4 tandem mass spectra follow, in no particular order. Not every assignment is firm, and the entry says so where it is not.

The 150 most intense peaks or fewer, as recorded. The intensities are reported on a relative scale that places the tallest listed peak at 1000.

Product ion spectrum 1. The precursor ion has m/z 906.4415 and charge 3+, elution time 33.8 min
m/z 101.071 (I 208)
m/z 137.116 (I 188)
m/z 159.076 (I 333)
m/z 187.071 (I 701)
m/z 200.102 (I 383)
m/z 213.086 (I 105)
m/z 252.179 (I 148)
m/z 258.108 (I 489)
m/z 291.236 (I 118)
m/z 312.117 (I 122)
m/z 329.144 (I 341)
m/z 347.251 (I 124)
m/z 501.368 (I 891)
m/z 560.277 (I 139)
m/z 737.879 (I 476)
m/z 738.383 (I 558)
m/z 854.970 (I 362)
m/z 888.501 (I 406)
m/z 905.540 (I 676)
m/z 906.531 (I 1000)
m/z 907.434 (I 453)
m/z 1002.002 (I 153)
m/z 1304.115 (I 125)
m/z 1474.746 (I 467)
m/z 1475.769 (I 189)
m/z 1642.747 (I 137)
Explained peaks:
| m/z | ion |
|---|---|
| 291.236 | y2 |
| 501.368 | y4 |
| 1474.746 | y14 |
| 737.879 | y14^2 |
| 1002.002 | y20^2 |
| 187.071 | b2 |
| 258.108 | b3 |
| 137.116 | y1-H2O |
| 159.076 | a2 |
| 200.102 | int. AQ |
| 329.144 | int. AQE |
| 347.251 | int. PLK[Label:13C(6)15N(2)] |
| 101.071 | imm. Q |
| 738.383 | y14^2 13C |
Top hit: DAAQEAEAGTGLEPGSNSGQC[Carbamidomethyl]SVPLK[Label:13C(6)15N(2)]K[Label:13C(6)15N(2)]
Match probability: 60%
Measured neutral mass: 2716.303 Da

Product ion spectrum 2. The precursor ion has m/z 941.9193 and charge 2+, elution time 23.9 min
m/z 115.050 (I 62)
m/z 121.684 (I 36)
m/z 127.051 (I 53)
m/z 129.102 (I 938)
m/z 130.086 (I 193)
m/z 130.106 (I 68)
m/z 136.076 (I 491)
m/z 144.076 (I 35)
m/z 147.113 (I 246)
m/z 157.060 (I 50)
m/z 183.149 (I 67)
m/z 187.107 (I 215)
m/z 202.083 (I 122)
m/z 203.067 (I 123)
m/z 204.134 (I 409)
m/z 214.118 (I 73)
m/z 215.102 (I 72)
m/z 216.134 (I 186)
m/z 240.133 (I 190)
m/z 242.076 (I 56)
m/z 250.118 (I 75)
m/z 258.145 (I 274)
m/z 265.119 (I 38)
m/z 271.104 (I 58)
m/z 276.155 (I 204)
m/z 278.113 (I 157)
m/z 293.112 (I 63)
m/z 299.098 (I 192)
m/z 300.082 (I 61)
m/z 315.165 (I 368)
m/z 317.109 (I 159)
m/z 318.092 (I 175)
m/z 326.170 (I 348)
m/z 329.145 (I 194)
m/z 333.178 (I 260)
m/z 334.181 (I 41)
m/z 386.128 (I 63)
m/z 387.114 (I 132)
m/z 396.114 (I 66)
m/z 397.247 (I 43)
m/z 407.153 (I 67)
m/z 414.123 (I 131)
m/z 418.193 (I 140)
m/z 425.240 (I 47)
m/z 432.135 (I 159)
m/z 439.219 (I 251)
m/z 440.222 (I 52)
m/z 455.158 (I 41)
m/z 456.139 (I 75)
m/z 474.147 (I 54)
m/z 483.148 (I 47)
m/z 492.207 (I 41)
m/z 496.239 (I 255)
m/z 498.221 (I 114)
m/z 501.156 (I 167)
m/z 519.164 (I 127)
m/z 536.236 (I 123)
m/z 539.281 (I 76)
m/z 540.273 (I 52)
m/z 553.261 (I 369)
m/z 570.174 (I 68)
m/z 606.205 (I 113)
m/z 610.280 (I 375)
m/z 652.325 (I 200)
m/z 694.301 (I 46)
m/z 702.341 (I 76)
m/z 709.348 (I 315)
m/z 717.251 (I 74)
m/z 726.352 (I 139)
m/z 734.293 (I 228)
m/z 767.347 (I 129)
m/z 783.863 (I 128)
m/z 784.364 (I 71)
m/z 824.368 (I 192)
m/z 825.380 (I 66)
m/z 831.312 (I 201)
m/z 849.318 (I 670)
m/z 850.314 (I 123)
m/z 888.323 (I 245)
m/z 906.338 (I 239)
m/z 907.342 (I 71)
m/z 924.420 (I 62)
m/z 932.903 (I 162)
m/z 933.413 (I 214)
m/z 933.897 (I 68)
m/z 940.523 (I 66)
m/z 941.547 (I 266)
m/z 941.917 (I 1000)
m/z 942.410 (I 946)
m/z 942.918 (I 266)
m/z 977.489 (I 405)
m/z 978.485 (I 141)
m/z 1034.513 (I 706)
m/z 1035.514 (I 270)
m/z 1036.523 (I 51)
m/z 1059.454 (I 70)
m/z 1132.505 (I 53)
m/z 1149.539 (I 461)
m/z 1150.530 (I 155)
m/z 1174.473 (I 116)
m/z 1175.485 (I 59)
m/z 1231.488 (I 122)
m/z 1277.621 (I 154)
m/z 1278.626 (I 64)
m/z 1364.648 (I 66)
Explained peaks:
| m/z | ion |
|---|---|
| 147.113 | y1 |
| 333.178 | y2 |
| 496.239 | y3 |
| 610.280 | y4 |
| 709.348 | y5 |
| 824.368 | y6 |
| 1034.513 | y8 |
| 1149.539 | y9 |
| 1277.621 | y10 |
| 1364.648 | y11 |
| 726.352 | y12^2 |
| 783.863 | y13^2 |
| 115.050 | b2 |
| 202.083 | b3 |
| 317.109 | b4 |
| 432.135 | b5 |
| 519.164 | b6 |
| 606.205 | b7 |
| 734.293 | b8 |
| 849.318 | b9 |
| 1059.454 | b11 |
| 1174.473 | b12 |
| 694.301 | b14^2 |
| 129.102 | y1-H2O |
| 130.086 | y1-NH3 |
| 315.165 | y2-H2O |
| 1132.505 | y9-NH3 |
| 299.098 | b4-H2O |
| 414.123 | b5-H2O |
| 501.156 | b6-H2O |
| 831.312 | b9-H2O |
| 932.903 | prec-H2O^2 |
| 933.413 | prec-NH3^2 |
| 941.917 | prec^2 |
| 187.107 | int. DV-CO |
| 203.067 | int. SD |
| 214.118 | int. VN |
| 215.102 | int. DV |
| 216.134 | int. SK |
| 250.118 | int. NY-CO |
| 278.113 | int. NY |
| 300.082 | int. SDD-H2O |
| 318.092 | int. SDD |
| 326.170 | int. DPI |
| 329.145 | int. DVN |
| 418.193 | int. DSSK |
| 425.240 | int. PIDV |
| 492.207 | int. DVNY |
| 539.281 | int. PIDVN |
| 702.341 | int. PIDVNY |
| 136.076 | imm. Y |
| 130.106 | y1-H2O 13C |
| 334.181 | y2 13C |
| 784.364 | y13^2 13C |
| 1035.514 | y8 13C |
| 1036.523 | y8 13C2 |
| 1175.485 | b12 13C |
| 1278.626 | y10 13C |
Top hit: GGSDDSSKDPIDVNYE[Carbamidomethyl]K
Match probability: 60%
Also possible: GGSDDSSKDPID[Carbamidomethyl]VNYEK (prob. 10%)
Measured neutral mass: 1881.824 Da

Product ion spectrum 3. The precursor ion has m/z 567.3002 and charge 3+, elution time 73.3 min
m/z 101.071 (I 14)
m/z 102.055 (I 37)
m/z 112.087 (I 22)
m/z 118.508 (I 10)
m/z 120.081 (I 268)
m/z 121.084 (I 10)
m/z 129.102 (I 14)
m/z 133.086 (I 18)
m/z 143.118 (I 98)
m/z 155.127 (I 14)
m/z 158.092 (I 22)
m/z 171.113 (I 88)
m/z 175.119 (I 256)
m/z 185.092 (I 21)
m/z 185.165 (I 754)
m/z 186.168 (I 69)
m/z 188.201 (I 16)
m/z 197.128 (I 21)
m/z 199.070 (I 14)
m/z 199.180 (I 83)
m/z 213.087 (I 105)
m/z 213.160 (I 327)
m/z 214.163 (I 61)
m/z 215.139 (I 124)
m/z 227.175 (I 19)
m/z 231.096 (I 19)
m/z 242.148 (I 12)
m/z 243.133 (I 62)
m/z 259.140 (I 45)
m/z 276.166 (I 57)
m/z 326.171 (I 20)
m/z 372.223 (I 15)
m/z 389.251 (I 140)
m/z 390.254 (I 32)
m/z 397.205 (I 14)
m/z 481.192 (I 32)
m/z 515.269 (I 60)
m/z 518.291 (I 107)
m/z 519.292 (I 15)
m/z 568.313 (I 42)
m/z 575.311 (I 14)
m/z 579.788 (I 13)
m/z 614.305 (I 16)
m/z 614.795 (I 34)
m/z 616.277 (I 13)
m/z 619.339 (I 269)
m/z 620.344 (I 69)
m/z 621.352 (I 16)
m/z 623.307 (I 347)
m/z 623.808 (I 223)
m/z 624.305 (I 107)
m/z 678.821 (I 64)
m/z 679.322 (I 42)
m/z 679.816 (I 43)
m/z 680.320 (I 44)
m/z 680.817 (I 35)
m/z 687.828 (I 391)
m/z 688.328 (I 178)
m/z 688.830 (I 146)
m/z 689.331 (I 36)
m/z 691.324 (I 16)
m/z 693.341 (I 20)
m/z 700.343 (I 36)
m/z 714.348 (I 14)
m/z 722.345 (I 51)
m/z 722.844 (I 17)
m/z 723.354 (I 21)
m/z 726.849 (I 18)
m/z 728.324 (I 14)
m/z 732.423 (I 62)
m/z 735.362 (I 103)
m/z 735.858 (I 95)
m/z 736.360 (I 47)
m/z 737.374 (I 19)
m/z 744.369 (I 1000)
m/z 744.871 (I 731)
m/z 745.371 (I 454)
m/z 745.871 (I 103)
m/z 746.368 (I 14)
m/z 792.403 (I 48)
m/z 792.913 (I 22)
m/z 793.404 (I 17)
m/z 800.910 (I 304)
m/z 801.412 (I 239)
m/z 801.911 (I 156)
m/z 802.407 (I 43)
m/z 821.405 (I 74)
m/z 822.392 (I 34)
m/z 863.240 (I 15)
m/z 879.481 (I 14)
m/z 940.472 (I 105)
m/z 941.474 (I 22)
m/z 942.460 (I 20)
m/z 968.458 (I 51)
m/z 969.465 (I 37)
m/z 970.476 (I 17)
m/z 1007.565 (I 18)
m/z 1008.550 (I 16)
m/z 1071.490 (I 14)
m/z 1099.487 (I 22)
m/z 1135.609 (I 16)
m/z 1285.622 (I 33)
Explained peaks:
| m/z | ion |
|---|---|
| 175.119 | y1 |
| 276.166 | y2 |
| 389.251 | y3 |
| 518.291 | y4 |
| 619.339 | y5 |
| 732.423 | y6 |
| 879.481 | y7 |
| 579.788 | y9^2 |
| 623.307 | y10^2 |
| 687.828 | y11^2 |
| 744.369 | y12^2 |
| 800.910 | y13^2 |
| 213.160 | b2 |
| 693.341 | b6 |
| 821.405 | b7 |
| 968.458 | b8 |
| 158.092 | y1-NH3 |
| 259.140 | y2-NH3 |
| 372.223 | y3-NH3 |
| 614.305 | y10-H2O^2 |
| 614.795 | y10-NH3^2 |
| 678.821 | y11-H2O^2 |
| 735.362 | y12-H2O^2 |
| 792.403 | y13-NH3^2 |
| 185.165 | a2 |
| 793.404 | a7 |
| 940.472 | a8 |
| 197.128 | int. LT-H2O |
| 199.180 | int. LL-CO |
| 213.087 | int. TE-H2O |
| 215.139 | int. LT |
| 227.175 | int. LL |
| 231.096 | int. TE |
| 243.133 | int. LE |
| 481.192 | int. LESE[Cation:Na] |
| 101.071 | imm. Q |
| 102.055 | imm. E |
| 112.087 | imm. R-NH3 |
| 120.081 | imm. F |
| 121.084 | imm. F 13C |
| 186.168 | a2 13C |
| 214.163 | b2 13C |
| 390.254 | y3 13C |
| 519.292 | y4 13C |
| 620.344 | y5 13C |
| 621.352 | y5 13C2 |
| 623.808 | y10^2 13C |
| 624.305 | y10^2 13C2 |
| 679.322 | y11-H2O^2 13C |
| 688.328 | y11^2 13C |
| 688.830 | y11^2 13C2 |
| 689.331 | y11^2 13C3 |
| 735.858 | y12-H2O^2 13C |
| 736.360 | y12-H2O^2 13C2 |
| 744.871 | y12^2 13C |
| 745.371 | y12^2 13C2 |
| 745.871 | y12^2 13C3 |
| 801.412 | y13^2 13C |
| 801.911 | y13^2 13C2 |
| 802.407 | y13^2 13C3 |
| 941.474 | a8 13C |
| 969.465 | b8 13C |
| 970.476 | b8 13C2 |
Top hit: VLLESEQFLTELTR plus a sodium ion in place of a proton (+21.982 Da), site not determined
Match probability: 90%
Protein's organism: Homo sapiens
Measured neutral mass: 1698.879 Da

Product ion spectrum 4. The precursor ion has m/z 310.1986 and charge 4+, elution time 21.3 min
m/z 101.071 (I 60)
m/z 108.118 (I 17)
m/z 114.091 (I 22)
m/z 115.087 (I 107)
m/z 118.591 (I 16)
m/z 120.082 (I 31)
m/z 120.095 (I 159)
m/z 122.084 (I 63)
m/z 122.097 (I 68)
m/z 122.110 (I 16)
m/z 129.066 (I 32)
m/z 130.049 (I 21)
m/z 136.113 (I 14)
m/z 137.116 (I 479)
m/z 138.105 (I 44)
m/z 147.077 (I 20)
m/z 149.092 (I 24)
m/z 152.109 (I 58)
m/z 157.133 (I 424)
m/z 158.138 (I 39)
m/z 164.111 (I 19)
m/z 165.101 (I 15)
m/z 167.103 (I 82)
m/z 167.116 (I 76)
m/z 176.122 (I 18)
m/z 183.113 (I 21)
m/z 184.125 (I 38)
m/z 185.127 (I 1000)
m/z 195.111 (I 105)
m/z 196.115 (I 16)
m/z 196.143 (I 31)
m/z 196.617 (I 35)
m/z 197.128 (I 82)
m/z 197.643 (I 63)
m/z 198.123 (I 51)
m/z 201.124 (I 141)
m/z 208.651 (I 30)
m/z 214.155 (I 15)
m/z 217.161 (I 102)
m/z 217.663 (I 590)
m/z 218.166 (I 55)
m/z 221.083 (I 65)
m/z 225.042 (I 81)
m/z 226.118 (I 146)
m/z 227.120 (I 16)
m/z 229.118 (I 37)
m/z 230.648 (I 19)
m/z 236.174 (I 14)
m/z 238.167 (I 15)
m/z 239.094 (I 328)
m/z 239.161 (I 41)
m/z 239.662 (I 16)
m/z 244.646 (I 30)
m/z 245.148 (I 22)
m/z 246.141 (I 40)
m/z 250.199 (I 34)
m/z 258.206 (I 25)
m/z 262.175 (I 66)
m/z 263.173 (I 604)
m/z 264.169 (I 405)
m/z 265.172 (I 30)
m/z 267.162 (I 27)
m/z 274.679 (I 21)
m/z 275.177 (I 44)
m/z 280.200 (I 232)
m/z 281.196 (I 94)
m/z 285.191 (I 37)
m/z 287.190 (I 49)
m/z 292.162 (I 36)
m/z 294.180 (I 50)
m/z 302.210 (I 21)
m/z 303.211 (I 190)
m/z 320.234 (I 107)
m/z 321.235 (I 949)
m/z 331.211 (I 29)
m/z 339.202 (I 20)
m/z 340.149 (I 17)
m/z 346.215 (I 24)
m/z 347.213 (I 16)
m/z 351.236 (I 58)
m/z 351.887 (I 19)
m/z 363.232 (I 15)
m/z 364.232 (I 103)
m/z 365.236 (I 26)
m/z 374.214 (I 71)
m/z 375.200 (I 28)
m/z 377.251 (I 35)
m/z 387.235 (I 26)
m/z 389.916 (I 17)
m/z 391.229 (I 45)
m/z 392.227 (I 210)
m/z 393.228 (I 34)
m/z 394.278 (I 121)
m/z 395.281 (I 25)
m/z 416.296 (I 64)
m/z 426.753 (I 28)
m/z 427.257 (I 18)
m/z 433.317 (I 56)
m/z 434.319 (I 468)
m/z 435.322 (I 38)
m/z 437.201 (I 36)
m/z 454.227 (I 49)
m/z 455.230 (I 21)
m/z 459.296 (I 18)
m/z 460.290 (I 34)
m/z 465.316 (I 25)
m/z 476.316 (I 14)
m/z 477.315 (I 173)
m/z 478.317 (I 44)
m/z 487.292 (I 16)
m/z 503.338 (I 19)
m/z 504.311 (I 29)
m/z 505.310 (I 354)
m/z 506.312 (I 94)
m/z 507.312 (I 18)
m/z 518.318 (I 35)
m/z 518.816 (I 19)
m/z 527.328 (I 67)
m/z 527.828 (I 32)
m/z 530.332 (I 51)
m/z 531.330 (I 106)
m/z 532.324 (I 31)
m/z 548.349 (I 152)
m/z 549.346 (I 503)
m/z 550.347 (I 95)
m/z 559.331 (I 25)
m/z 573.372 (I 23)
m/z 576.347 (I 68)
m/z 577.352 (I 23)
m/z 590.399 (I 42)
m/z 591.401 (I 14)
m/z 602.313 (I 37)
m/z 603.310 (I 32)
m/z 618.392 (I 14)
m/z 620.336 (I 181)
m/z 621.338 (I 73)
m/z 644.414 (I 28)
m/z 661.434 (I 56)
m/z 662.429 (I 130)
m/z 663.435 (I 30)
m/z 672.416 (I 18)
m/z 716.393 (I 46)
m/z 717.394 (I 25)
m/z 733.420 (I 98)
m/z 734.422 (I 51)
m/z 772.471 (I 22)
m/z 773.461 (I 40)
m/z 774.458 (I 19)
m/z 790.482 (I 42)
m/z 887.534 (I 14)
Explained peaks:
| m/z | ion |
|---|---|
| 321.235 | y2 |
| 434.319 | y3 |
| 217.663 | y3^2 |
| 549.346 | y4 |
| 275.177 | y4^2 |
| 662.429 | y5 |
| 790.482 | y6 |
| 264.169 | y6^3 |
| 887.534 | y7 |
| 185.127 | b2 |
| 351.236 | b3 |
| 176.122 | b3^2 |
| 576.347 | b5 |
| 527.328 | b9^2 |
| 351.887 | b9^3 |
| 531.330 | y4-H2O |
| 532.324 | y4-NH3 |
| 644.414 | y5-H2O |
| 772.471 | y6-H2O |
| 773.461 | y6-NH3 |
| 387.235 | y6-NH3^2 |
| 167.116 | b2-H2O |
| 518.318 | b9-H2O^2 |
| 157.133 | a2 |
| 548.349 | a5 |
| 198.123 | int. PQ-CO |
| 201.124 | int. ID-CO |
| 226.118 | int. PQ |
| 229.118 | int. ID |
| 250.199 | int. LK[Label:13C(6)15N(2)] |
| 280.200 | int. IR[Label:13C(6)15N(4)] |
| 339.202 | int. PQI |
| 377.251 | int. IR[Label:13C(6)15N(4)]P |
| 392.227 | int. R[Label:13C(6)15N(4)]PQ |
| 454.227 | int. PQID |
| 505.310 | int. IR[Label:13C(6)15N(4)]PQ |
| 101.071 | imm. Q |
| 158.138 | a2 13C |
| 218.166 | y3^2 13C |
| 227.120 | int. PQ 13C |
| 393.228 | int. R[Label:13C(6)15N(4)]PQ 13C |
| 435.322 | y3 13C |
| 455.230 | int. PQID 13C |
| 506.312 | int. IR[Label:13C(6)15N(4)]PQ 13C |
| 507.312 | int. IR[Label:13C(6)15N(4)]PQ 13C2 |
| 518.816 | b9-H2O^2 13C |
| 527.828 | b9^2 13C |
| 550.347 | y4 13C |
| 577.352 | b5 13C |
| 663.435 | y5 13C |
| 774.458 | y6-NH3 13C |
Top hit: AIR[Label:13C(6)15N(4)]PQIDLK[Label:13C(6)15N(2)]R[Label:13C(6)15N(4)]
Match probability: 99%
Monoisotopic mass: 1236.7661 Da
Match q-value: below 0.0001
Protein's organism: Homo sapiens
Measured neutral mass: 1236.765 Da

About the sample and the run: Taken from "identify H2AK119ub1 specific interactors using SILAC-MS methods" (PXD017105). Source species: Homo sapiens. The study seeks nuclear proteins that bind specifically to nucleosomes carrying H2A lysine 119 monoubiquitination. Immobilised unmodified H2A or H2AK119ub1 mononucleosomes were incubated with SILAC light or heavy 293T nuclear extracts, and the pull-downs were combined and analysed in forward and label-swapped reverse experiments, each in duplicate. Sample conditions: strain: HEK293T; material: nuclear extract pull-down; extract: mononucleosome pull-down, in-gel digest; bait: H2AK119ub1 mononucleosome and unmodified H2A mononucleosome mixed. The proteins were cleaved with trypsin. Run on Q Exactive, fragmented with HCD.